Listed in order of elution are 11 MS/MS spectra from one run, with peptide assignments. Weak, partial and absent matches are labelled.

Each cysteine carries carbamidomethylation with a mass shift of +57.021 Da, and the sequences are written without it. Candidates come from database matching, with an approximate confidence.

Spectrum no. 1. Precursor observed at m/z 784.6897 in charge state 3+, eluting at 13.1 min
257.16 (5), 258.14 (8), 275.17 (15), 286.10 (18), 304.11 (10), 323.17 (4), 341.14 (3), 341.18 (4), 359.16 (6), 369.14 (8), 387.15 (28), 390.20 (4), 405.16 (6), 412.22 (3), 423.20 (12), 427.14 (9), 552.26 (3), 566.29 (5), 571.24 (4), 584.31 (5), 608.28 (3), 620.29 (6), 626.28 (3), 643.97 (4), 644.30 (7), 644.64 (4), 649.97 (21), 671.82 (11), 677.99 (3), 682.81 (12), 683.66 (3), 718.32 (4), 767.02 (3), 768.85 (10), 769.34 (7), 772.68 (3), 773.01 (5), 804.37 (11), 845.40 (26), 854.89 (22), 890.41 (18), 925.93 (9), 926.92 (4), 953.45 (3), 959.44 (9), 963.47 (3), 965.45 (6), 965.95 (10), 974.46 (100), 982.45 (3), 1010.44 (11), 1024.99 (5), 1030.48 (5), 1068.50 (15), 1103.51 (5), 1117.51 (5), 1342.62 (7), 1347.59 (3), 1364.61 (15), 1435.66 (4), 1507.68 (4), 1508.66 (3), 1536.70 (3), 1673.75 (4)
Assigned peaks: none
Likeliest peptide: no confident match

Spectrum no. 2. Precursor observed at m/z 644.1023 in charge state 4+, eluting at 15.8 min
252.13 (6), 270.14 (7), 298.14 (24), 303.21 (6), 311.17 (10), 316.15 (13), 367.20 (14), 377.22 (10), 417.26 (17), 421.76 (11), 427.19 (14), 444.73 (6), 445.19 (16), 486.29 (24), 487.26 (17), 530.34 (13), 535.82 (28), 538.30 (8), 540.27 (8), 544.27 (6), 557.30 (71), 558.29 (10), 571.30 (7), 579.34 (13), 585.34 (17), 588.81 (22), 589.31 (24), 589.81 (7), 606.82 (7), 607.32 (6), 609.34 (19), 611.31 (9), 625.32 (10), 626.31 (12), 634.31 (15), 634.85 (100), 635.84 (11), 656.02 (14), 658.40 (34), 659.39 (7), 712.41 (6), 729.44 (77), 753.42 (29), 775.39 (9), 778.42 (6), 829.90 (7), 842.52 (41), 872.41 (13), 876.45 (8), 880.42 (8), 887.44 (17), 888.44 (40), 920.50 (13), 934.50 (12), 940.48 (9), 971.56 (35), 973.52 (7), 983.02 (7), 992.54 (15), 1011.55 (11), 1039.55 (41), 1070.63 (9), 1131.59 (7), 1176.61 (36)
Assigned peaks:
y8²⁺: 377.22
b6: 538.30
y6: 585.34
b7: 609.34
y8: 753.42
y19²⁺: 934.50
y20²⁺: 983.02
y11: 992.54
Likeliest peptide: QVAPAAAPPEQKPQPAPAAPAPQAAAK, probability 60%

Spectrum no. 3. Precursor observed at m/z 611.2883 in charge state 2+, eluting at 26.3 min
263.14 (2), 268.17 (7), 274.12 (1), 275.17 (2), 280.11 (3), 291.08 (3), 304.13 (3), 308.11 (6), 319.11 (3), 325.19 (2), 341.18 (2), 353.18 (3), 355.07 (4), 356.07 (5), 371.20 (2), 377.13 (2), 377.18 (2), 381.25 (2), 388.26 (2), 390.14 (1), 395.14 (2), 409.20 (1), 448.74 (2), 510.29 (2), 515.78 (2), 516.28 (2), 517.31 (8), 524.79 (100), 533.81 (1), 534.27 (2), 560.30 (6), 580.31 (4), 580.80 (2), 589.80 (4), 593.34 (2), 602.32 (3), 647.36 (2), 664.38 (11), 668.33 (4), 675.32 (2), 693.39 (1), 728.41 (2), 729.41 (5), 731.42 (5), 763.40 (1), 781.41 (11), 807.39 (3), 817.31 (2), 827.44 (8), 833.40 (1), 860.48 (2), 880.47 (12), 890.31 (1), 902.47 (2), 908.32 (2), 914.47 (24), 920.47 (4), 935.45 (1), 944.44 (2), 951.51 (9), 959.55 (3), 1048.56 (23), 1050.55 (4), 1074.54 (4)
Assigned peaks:
a2: 280.11
b2: 308.11
b3-H2O: 377.13
b3: 395.14
y8-H2O²⁺: 448.74
y5: 517.31
y6-NH3: 647.36
y6: 664.38
y7: 827.44
y8: 914.47
Likeliest peptide: FCSYFGATLR, probability 80%

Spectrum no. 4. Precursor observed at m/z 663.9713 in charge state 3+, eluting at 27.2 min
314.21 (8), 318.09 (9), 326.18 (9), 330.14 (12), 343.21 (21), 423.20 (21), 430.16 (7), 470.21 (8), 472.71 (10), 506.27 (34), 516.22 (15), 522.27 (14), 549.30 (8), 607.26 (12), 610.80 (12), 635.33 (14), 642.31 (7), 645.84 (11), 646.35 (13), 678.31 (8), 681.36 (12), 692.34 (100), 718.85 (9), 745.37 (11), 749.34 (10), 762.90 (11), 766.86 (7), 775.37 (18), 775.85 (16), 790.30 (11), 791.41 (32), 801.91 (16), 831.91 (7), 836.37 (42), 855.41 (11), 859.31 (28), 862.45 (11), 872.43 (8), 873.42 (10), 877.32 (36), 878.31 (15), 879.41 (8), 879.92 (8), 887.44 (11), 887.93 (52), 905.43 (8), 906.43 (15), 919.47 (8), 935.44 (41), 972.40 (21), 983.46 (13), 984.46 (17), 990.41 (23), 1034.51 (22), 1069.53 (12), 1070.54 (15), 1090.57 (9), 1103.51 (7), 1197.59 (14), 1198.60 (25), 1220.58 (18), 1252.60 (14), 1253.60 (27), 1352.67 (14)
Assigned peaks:
b3: 318.09
p-CH4SO³⁺: 642.31
y11²⁺: 645.84
y11²⁺ M+1: 646.35
y12²⁺: 681.36
y13²⁺: 762.90
y6: 791.41
y7: 862.45
y9: 1090.57
Likeliest peptide: SDDM(+15.99)YASIDLAMDKIER selected as M+1, probability 90%
Modifications: oxidation on M4; Theoretical neutral mass: 1987.8867 Da; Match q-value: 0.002; Protein: Ribosome hibernation promoting factor (yfiA, Q1DDE8); Species: Myxococcus xanthus

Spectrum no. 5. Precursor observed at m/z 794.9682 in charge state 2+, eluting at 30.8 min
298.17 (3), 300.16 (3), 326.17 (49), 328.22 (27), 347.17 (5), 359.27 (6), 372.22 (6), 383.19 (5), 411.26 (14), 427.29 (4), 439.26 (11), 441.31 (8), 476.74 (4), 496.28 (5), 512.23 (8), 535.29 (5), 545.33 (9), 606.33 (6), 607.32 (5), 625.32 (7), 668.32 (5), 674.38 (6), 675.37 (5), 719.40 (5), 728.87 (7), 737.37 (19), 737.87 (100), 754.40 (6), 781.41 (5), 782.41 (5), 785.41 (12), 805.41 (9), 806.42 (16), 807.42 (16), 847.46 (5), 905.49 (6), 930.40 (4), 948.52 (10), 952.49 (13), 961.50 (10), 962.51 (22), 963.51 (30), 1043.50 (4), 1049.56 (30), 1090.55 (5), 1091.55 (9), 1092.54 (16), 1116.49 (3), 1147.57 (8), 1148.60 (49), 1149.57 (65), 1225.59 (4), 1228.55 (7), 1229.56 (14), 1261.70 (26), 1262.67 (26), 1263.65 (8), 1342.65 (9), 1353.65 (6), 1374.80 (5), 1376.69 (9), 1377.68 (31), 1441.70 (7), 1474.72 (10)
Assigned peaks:
y3-NH3: 298.17
b3: 328.22
y4: 372.22
b4: 441.31
y5: 535.29
y6: 606.33
y7: 719.40
y8: 847.46
y9: 948.52
y10: 1049.56
y12: 1261.70
y13: 1374.80
Likeliest peptide: TLIIVTTQIAYGAPK, probability 99%
Modifications: none; Theoretical neutral mass: 1587.9236 Da; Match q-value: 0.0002; Protein: Transketolase (tkt, Q1CVV7); Species: Myxococcus xanthus

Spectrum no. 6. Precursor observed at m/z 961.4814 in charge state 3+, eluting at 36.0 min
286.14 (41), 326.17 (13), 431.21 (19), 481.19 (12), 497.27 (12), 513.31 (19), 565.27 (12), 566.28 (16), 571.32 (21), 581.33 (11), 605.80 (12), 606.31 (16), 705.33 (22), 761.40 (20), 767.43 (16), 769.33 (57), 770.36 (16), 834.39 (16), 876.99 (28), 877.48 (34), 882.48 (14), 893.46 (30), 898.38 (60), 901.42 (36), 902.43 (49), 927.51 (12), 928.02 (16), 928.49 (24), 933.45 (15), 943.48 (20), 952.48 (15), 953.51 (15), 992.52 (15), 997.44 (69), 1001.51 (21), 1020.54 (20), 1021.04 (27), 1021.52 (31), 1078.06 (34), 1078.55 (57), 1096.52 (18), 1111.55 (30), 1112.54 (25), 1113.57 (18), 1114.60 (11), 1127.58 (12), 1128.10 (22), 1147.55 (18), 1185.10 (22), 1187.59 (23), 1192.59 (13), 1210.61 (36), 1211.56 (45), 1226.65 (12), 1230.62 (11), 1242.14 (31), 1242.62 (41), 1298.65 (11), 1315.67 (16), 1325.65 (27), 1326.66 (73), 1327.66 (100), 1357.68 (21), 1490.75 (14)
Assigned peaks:
b3: 286.14
int TTLD: 431.21
y4: 565.27
y4 M+1: 566.28
b6-H2O: 581.33
y6-CH4SO: 705.33
y6: 769.33
b17²⁺: 893.46
y7: 898.38
y8-CH4SO: 933.45
b19²⁺: 992.52
y8: 997.44
y9: 1096.52
b11: 1113.57
y10: 1211.56
b12: 1226.65
y23²⁺: 1298.65
Likeliest peptide: EGVITVEEAKGLETTLDVVEGM(+15.99)QFDR selected as M+1, probability 90%
Modifications: oxidation on M22; Theoretical neutral mass: 2880.4063 Da; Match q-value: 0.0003

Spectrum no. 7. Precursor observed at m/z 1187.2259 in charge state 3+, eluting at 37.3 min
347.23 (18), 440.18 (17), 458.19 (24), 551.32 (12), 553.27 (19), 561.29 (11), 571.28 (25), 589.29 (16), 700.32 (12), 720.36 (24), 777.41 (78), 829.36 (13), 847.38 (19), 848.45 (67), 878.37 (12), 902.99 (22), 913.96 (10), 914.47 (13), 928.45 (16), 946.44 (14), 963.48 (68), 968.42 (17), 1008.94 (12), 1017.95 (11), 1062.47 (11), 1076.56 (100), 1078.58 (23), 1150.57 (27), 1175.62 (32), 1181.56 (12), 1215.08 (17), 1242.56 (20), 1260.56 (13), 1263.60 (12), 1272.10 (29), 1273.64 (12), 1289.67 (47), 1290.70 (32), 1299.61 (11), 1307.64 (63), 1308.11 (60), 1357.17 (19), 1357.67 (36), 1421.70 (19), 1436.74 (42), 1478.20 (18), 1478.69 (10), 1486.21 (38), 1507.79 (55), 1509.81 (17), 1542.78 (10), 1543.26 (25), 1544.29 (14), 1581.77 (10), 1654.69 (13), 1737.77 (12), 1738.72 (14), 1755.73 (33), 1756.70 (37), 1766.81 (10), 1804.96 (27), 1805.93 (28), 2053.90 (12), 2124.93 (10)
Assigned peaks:
y3: 347.23
b5-H2O: 458.19
y5: 551.32
a6: 561.29
b6-H2O: 571.28
b6: 589.29
b7-H2O: 700.32
y7: 777.41
b8-H2O: 829.36
b8: 847.38
y8: 848.45
y17²⁺: 902.99
b9: 946.44
y9: 963.48
y10: 1076.56
y22²⁺: 1150.57
y11: 1175.62
p-NH3³⁺: 1181.56
y23²⁺: 1215.08
b12-H2O: 1242.56
b12: 1260.56
y24-NH3²⁺: 1263.60
y24²⁺: 1272.10
y12: 1289.67
y25²⁺: 1307.64
y26²⁺: 1357.17
y26²⁺ M+1: 1357.67
y27²⁺: 1421.70
y13: 1436.74
y28²⁺: 1486.21
y14: 1507.79
b16: 1654.69
b17-NH3: 1738.72
b17: 1755.73
y17: 1804.96
Likeliest peptide: EASSTIEEVANEGGEETPTVAFNVLDAPEGFTVK with a sodium ion in place of a proton (+21.982 Da); the site is not settled, probability 90%
Protein: Lipoprotein (MXAN_6660, Q1CXU6); Species: Myxococcus xanthus

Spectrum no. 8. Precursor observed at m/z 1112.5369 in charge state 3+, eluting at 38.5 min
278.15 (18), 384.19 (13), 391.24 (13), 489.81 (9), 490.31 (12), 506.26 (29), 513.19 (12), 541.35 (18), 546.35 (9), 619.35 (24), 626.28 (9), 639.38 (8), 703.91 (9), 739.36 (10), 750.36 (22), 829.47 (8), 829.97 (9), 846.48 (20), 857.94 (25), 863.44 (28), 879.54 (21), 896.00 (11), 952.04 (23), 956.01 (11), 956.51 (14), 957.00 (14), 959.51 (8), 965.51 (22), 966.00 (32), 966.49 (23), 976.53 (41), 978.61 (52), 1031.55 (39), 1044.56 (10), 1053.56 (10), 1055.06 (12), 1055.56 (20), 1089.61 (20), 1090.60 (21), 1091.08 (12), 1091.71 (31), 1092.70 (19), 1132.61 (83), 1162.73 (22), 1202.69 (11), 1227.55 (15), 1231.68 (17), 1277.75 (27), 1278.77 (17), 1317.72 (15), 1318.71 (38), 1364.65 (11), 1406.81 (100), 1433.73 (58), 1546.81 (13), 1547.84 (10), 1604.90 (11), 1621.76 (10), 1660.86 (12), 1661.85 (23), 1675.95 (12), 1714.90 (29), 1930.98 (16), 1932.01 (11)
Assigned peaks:
y6: 750.36
y15²⁺: 857.94
y7: 863.44
y17²⁺: 956.01
y17²⁺ M+1: 956.51
y8-NH3: 959.51
y8: 976.53
y19²⁺: 1055.06
y19²⁺ M+1: 1055.56
y9: 1089.61
y10: 1202.69
b11: 1227.55
y11: 1317.72
b15: 1621.76
y15: 1714.90
Likeliest peptide: MSEVLSQMSYAPTPVPDNADLIILNTCSIR, probability 90%
Modifications: only the fixed ones; Theoretical neutral mass: 3334.6247 Da; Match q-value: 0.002; Protein: tRNA-2-methylthio-N(6)-dimethylallyladenosine synthase (miaB, Q1D5V7); Species: Myxococcus xanthus

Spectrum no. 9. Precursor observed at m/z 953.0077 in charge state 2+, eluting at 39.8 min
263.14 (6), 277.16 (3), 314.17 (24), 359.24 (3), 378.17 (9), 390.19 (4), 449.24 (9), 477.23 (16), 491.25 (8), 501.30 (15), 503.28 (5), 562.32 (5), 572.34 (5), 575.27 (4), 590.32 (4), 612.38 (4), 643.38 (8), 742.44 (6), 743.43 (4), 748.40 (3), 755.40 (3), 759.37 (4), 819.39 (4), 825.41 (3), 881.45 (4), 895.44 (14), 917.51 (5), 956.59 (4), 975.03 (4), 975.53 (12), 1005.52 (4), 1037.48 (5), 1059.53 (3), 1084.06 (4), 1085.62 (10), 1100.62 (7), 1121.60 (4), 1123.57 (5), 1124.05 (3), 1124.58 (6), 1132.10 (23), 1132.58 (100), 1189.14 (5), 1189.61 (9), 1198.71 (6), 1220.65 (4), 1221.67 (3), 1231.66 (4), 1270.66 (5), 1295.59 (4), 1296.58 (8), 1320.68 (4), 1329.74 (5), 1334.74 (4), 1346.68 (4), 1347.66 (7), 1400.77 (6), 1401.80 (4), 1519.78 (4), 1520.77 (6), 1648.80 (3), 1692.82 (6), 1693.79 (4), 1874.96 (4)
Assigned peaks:
y5: 501.30
y6: 572.34
b6: 575.27
y7: 643.38
y8: 742.44
b8: 819.39
y10: 956.59
y11: 1085.62
y12: 1198.71
y13: 1329.74
y14: 1400.77
Likeliest peptide: TDSSLAMIETLVAAPGLSK selected as M+1, probability 99%
Modifications: none; Theoretical neutral mass: 1902.9972 Da; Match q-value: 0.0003; Protein: N-acetyltransferase domain-containing protein (MXAN_4551, Q1D3Q4); Species: Myxococcus xanthus

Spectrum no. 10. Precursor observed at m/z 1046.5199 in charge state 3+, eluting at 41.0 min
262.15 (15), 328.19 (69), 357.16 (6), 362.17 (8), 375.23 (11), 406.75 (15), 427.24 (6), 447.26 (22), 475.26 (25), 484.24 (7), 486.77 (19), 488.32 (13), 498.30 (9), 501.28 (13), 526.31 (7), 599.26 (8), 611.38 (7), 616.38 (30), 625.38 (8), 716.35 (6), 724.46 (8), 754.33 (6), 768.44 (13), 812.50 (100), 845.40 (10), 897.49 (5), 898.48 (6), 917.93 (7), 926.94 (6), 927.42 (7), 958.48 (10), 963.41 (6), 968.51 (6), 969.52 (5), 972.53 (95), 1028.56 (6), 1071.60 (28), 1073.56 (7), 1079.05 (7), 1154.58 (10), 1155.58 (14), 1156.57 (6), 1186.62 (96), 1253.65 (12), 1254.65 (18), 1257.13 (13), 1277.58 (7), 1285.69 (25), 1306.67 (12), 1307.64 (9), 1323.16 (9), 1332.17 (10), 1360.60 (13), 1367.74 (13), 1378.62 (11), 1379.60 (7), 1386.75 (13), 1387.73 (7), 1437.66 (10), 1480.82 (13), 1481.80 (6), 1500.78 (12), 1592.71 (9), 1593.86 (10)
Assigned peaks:
y2: 262.15
b3: 328.19
int VCP: 357.16
int DVF: 362.17
y3: 375.23
y8²⁺: 406.75
a4: 447.26
b4: 475.26
int PGSEL: 484.24
y9²⁺: 486.77
y4: 488.32
y6: 616.38
y8: 812.50
b8: 845.40
b9: 958.48
y9: 972.53
y10: 1071.60
y11: 1186.62
y12: 1285.69
y13: 1386.75
b13: 1437.66
y14: 1500.78
Likeliest peptide: IDVFPGSELNSN(+0.98)YSLNTVDVCPVGALLSR, probability 50% or IDVFPGSELN(+0.98)SNYSLNTVDVCPVGALLSR, probability 45%
Protein: NADH dehydrogenase I, G subunit (MXAN_2728, Q1D8S8); Species: Myxococcus xanthus

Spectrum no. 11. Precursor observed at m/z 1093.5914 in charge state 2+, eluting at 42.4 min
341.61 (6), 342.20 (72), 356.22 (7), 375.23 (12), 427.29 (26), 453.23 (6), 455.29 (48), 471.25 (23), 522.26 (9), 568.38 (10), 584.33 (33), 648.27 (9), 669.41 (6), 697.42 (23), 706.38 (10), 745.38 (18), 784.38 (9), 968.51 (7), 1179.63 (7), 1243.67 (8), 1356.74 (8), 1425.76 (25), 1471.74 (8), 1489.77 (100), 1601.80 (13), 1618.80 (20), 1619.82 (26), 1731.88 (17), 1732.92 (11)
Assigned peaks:
b3: 342.20
int ILE: 356.22
y3: 375.23
a4: 427.29
b4: 455.29
int DILE: 471.25
y4: 522.26
b5: 568.38
b6: 697.42
y6: 706.38
y13²⁺: 745.38
y13-CH4SO: 1425.76
y13-H2O: 1471.74
y13: 1489.77
y14-NH3: 1601.80
y14: 1618.80
y15: 1731.88
Likeliest peptide: LLDILEPTQQTLDALM(+15.99)KLD, probability 90%
Modifications: oxidation on M16; Theoretical neutral mass: 2185.1552 Da; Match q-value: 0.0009; Protein: Small ribosomal subunit protein uS10 (rpsJ, Q1D775); Species: Myxococcus xanthus

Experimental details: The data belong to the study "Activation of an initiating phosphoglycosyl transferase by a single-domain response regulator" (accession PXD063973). Biological source: Myxococcus xanthus DK 1622. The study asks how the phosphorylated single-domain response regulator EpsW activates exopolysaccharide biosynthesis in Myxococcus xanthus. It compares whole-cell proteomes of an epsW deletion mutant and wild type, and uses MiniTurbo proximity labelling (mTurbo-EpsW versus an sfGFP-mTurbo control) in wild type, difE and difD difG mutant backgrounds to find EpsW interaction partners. The sample: strain: DK1622 background; material: cells. Digest: trypsin. MS instrument: Orbitrap Exploris 480 | fragmentation: HCD.